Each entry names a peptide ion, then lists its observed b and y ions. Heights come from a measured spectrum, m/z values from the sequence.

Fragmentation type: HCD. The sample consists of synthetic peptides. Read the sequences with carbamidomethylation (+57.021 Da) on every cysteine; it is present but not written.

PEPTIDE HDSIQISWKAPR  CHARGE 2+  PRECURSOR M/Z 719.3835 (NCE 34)
(175.119 40%) y_1
(253.093 13%) b_2
(272.172 28%) y_2
(340.125 100%) b_3
(343.209 25%) y_3
(453.209 26%) b_4
(471.304 13%) y_4
(581.268 25%) b_5
(657.383 11%) y_5
(694.352 11%) b_6
(744.415 55%) y_6
(857.499 45%) y_7
(985.558 68%) y_8
(1098.642 45%) y_9

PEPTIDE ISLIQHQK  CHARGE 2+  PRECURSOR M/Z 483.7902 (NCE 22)
(147.113 18%) y_1
(201.123 40%) b_2
(275.171 19%) y_2
(314.207 19%) b_3
(327.190 2%) y_5 2+
(383.732 77%) y_6 2+
(412.230 17%) y_3
(427.248 100%) y_7 2+
(540.289 43%) y_4
(555.350 3%) b_5
(653.373 49%) y_5
(692.409 16%) b_6
(766.457 50%) y_6
(820.468 10%) b_7
(853.489 46%) y_7

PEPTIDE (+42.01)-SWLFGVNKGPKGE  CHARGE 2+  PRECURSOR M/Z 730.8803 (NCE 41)
(148.060 3%) y_1
(205.082 4%) y_2
(316.129 99%) b_2
(333.177 27%) y_3
(365.198 3%) y_7 2+
(429.213 55%) b_3
(430.230 57%) y_4
(443.243 7%) y_9 2+
(487.251 100%) y_5
(516.777 7%) y_10 2+
(576.282 5%) b_4
(615.346 48%) y_6
(633.303 4%) b_5
(729.389 37%) y_7
(828.457 20%) y_8
(885.479 67%) y_9
(1032.547 65%) y_10
(1145.631 13%) y_11

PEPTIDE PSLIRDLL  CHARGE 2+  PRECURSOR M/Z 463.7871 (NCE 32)
(132.102 13%) y_1
(185.092 12%) b_2
(245.186 3%) y_2
(298.176 6%) b_3
(341.698 11%) b_6 2+
(516.314 4%) y_4
(629.398 13%) y_5
(682.388 3%) b_6
(742.482 28%) y_6
(829.514 100%) y_7

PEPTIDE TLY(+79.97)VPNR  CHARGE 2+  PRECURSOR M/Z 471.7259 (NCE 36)
(175.119 25%) y_1
(215.139 22%) b_2
(289.162 5%) y_2
(386.215 79%) y_3
(421.202 4%) y_6 2+
(458.169 13%) b_3
(485.283 38%) y_4
(728.313 100%) y_5
(841.397 9%) y_6

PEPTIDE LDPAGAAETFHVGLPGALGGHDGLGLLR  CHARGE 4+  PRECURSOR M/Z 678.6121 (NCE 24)
(229.118 29%) b_2
(397.208 3%) b_4
(497.775 3%) y_10 2+
(525.267 3%) b_6
(580.329 5%) y_18 3+
(628.414 3%) y_6
(663.034 3%) y_20 3+
(666.873 18%) y_14 2+
(706.048 5%) y_21 3+
(729.727 16%) y_22 3+
(751.926 16%) y_16 2+
(753.406 11%) y_23 3+
(772.413 66%) y_24 3+
(796.092 29%) y_25 3+
(801.460 8%) y_17 2+
(828.443 100%) y_26 3+
(866.786 8%) y_27 3+
(869.989 3%) y_18 2+
(994.543 5%) y_10

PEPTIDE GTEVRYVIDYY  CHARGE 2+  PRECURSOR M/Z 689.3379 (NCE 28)
(159.076 3%) b_2
(182.081 35%) y_1
(288.119 2%) b_3
(345.145 34%) y_2
(403.214 3%) b_7 2+
(459.756 2%) b_8 2+
(460.171 4%) y_3
(517.269 6%) b_9 2+
(543.289 5%) b_5
(573.255 2%) y_4
(598.801 2%) b_10 2+
(706.352 5%) b_6
(805.420 29%) b_7
(918.504 41%) b_8
(991.488 4%) y_7
(1033.531 100%) b_9
(1090.557 3%) y_8
(1196.595 29%) b_10
(1219.599 2%) y_9

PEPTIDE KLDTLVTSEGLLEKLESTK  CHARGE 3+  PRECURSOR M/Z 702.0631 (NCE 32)
(147.113 34%) y_1
(242.186 18%) b_2
(248.160 18%) y_2
(335.193 43%) y_3
(335.710 3%) b_6 2+
(353.211 13%) y_6 2+
(357.213 28%) b_3
(386.234 5%) b_7 2+
(417.732 7%) y_7 2+
(458.261 7%) b_4
(464.235 31%) y_4
(474.274 39%) y_8 2+
(494.271 5%) b_9 2+
(522.782 10%) b_10 2+
(530.816 13%) y_9 2+
(559.327 46%) y_10 2+
(571.345 33%) b_5
(577.319 48%) y_5
(579.324 5%) b_11 2+
(623.848 8%) y_11 2+
(667.364 28%) y_12 2+
(670.413 46%) b_6
(700.388 8%) b_13 2+
(705.414 54%) y_6
(717.888 59%) y_13 2+
(767.422 51%) y_14 2+
(771.461 21%) b_7
(820.977 5%) b_15 2+
(823.964 23%) y_15 2+
(834.457 100%) y_7
(858.493 15%) b_8
(874.488 28%) y_16 2+
(885.498 10%) b_16 2+
(929.014 5%) b_17 2+
(932.002 62%) y_17 2+
(947.541 85%) y_8
(979.538 7%) b_18 2+
(987.536 10%) b_9
(988.544 52%) y_18 2+
(1044.557 66%) b_10
(1060.625 13%) y_9
(1117.646 46%) y_10
(1157.641 36%) b_11
(1246.689 16%) y_11
(1270.725 8%) b_12
(1333.721 26%) y_12
(1399.768 10%) b_13
(1434.769 34%) y_13
(1533.837 8%) y_14

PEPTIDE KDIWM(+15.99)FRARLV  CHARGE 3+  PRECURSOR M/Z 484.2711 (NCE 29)
(118.086 2%) y_1
(244.129 3%) b_2
(357.213 2%) b_3
(454.760 3%) y_7 2+
(458.309 1%) y_4
(547.800 17%) y_8 2+
(604.342 34%) y_9 2+
(610.821 1%) b_9 2+
(661.856 100%) y_10 2+
(667.364 4%) b_10 2+

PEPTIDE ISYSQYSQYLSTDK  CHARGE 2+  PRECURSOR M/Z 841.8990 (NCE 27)
(147.113 6%) y_1
(201.123 21%) b_2
(262.140 9%) y_2
(363.187 15%) y_3
(364.187 6%) b_3
(450.219 50%) y_4
(451.219 12%) b_4
(471.232 1%) y_8 2+
(563.304 22%) y_5
(579.277 7%) b_5
(616.793 5%) y_10 2+
(660.309 5%) y_11 2+
(726.367 28%) y_6
(741.841 14%) y_12 2+
(742.341 10%) b_6
(785.357 4%) y_13 2+
(854.425 17%) y_7
(941.457 90%) y_8
(957.431 3%) b_8
(1104.521 100%) y_9
(1120.495 5%) b_9
(1232.579 36%) y_10
(1233.579 9%) b_10
(1319.611 73%) y_11
(1320.611 11%) b_11
(1482.675 22%) y_12
(1569.707 19%) y_13

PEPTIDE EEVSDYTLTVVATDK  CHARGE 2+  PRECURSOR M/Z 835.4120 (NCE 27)
(147.113 5%) y_1
(259.092 84%) b_2
(262.140 9%) y_2
(358.161 16%) b_3
(363.187 15%) y_3
(434.225 27%) y_4
(533.293 32%) y_5
(560.220 8%) b_5
(632.361 18%) y_6
(733.409 44%) y_7
(846.493 39%) y_8
(947.541 81%) y_9
(1110.604 54%) y_10
(1225.631 42%) y_11
(1312.663 100%) y_12
(1411.731 37%) y_13